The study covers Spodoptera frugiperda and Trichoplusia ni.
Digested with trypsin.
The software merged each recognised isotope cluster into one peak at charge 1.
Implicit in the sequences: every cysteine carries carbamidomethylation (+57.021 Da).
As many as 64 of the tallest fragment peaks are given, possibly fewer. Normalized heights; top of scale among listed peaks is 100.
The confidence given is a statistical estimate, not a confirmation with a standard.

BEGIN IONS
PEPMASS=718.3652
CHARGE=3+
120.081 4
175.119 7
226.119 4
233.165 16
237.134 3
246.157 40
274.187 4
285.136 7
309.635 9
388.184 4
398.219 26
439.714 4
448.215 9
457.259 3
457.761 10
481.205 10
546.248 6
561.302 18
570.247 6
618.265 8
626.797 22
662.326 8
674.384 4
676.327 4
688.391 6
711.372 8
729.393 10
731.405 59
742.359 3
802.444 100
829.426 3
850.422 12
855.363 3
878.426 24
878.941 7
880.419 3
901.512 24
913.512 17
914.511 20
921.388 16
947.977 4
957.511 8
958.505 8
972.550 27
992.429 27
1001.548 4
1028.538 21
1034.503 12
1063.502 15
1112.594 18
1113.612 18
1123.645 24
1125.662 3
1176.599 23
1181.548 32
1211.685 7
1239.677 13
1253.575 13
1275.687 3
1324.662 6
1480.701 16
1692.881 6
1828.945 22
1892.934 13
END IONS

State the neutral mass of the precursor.
First m/z − 1.00728, then × 3: 2152.074 Da.

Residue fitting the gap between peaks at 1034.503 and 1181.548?
Observed 147.045, residue mass 147.035, matched to methionine (M) with oxidation.

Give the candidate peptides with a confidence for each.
{"IFHVDEHVGM[+15.9949]AVAGLISDAR": "99%"}

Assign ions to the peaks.
y1 (175.119) | y2 (246.157) | y4 (448.215) | y5 (561.302) | y6 (674.384) | y7 (731.405) | y8 (802.444) | y9 (901.512) | y10 (972.550) | y12 (1176.599) | y13 (1275.687) | y18 (1892.934) | b3 (398.219) | b7 (878.426) | b7^2+ (439.714) | b9 (1034.503) | b10 (1181.548) | b11^2+ (626.797) | b12^2+ (676.327) | y13-64 (1211.685) | y18-64 (1828.945) | a2 (233.165) | a7 (850.422) | internal-HV (237.134) | internal-FH (285.136) | internal-HVDE (481.205) | Imm-F (120.081)

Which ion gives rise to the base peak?
m/z 802.444, ion y8, the last 8 residues (AGLISDAR), charge 1+.

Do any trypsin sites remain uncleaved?
None.